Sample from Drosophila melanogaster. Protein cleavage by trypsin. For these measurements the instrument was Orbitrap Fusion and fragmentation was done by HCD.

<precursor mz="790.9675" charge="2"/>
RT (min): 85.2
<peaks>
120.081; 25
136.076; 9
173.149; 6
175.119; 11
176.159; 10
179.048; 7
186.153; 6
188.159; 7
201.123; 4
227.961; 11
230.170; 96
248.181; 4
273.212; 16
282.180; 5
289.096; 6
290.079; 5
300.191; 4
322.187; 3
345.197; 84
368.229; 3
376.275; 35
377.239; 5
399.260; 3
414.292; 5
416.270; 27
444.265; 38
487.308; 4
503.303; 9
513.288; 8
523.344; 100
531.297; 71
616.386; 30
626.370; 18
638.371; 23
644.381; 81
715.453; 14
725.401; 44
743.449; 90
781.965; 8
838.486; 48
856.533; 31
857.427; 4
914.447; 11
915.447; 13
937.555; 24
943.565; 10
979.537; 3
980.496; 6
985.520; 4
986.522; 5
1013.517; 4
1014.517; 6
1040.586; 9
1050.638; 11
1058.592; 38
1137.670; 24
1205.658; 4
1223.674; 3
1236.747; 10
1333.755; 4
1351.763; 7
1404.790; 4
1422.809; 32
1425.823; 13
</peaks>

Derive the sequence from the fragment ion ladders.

Precursor (2+) at m/z 790.9675: neutral mass 1579.920 Da.

y ladder as read from the C-terminus, with water plus a proton (19.018) as the base:
y1 376.275: +357.257 = K(+229.16)
y2 523.344: +147.069 = F
y3 638.371: +115.027 = D
y4 725.401: +87.030 = S
y5 838.486: +113.085 = L/I
y6 937.555: +99.069 = V
y7 1050.638: +113.083 = L/I
y8 1137.670: +87.032 = S
y9 1236.747: +99.077 = V
MH+ minus the last y ion: 344.18 = D with the terminal +229.16

From a start of one proton (1.007), the b ions read from the N-terminal end:
b1 345.197: +344.190 = D with the terminal +229.16
b2 444.265: +99.068 = V
b3 531.297: +87.032 = S
b4 644.381: +113.084 = L/I
b5 743.449: +99.068 = V
b6 856.533: +113.084 = L/I
b7 943.565: +87.032 = S
b8 1058.592: +115.027 = D
b9 1205.658: +147.066 = F
From the last b ion to the whole peptide (MH+, less water): 357.26 = K(+229.16)

The matched sequence, (+229.16)-DVSLVLSDFK(+229.16), has a theoretical mass of 1579.923 Da. The mass differences alone cannot distinguish L from I.

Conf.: 0.99
Ions assigned:
| m/z | ion |
|---|---|
| 376.275 | y1 |
| 523.344 | y2 |
| 638.371 | y3 |
| 725.401 | y4 |
| 838.486 | y5 |
| 937.555 | y6 |
| 1050.638 | y7 |
| 1137.670 | y8 |
| 1236.747 | y9 |
| 345.197 | b1 |
| 444.265 | b2 |
| 531.297 | b3 |
| 644.381 | b4 |
| 743.449 | b5 |
| 856.533 | b6 |
| 943.565 | b7 |
| 1058.592 | b8 |
| 1205.658 | b9 |
| 513.288 | b3-H2O |
| 626.370 | b4-H2O |
| 1040.586 | b8-H2O |
| 416.270 | a2 |
| 503.303 | a3 |
| 616.386 | a4 |
| 715.453 | a5 |
| 781.965 | precursor-H2O++ |
| 201.123 | internal-SL |
| 282.180 | internal-VSL-H2O |
| 300.191 | internal-VSL |
| 399.260 | internal-VSLV |
| 120.081 | F immonium |
| 230.170 | whole tag |